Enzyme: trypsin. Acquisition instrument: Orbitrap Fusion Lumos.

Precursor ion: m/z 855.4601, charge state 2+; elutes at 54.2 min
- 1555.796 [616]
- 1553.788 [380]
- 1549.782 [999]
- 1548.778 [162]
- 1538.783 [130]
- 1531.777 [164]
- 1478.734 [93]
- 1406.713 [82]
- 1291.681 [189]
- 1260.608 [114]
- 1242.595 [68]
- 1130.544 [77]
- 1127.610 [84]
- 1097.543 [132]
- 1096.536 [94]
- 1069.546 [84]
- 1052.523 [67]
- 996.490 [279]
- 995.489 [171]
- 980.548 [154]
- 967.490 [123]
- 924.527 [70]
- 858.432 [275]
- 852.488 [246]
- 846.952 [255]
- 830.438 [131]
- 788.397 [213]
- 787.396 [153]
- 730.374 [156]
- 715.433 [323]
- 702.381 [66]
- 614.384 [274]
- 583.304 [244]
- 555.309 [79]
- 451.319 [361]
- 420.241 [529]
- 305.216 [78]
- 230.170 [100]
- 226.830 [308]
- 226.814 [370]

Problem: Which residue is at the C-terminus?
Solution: The residue is lysine (K).

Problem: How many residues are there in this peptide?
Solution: Number of residues: 9.

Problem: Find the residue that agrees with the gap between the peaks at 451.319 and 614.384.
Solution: Gap 163.065: tyrosine (Y), residue mass 163.063.

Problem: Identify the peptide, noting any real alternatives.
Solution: {"(+304.21)-DYFGAHTYK(+304.21)": "99%"}

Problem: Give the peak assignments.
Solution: tag ion (305.216) | b_1 (420.241) | y_1 (451.319) | a_2 (555.309) | b_2 (583.304) | y_2 (614.384) | a_3 (702.381) | y_3 (715.433) | b_3 (730.374) | b_4 (787.396) | a_5 (830.438) | precursor-NH3^2+ (846.952) | y_4 (852.488) | b_5 (858.432) | a_6 (967.490) | y_6 (980.548) | b_6 (995.489) | b_7 (1096.536) | y_7 (1127.610)

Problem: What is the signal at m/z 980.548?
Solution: The ion at m/z 980.548 is y_6, corresponding to the last 6 residues (GAHTYK), charge 1+.

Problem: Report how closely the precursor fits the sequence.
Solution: Error in ppm: -0.8 (calculated m/z 855.4608).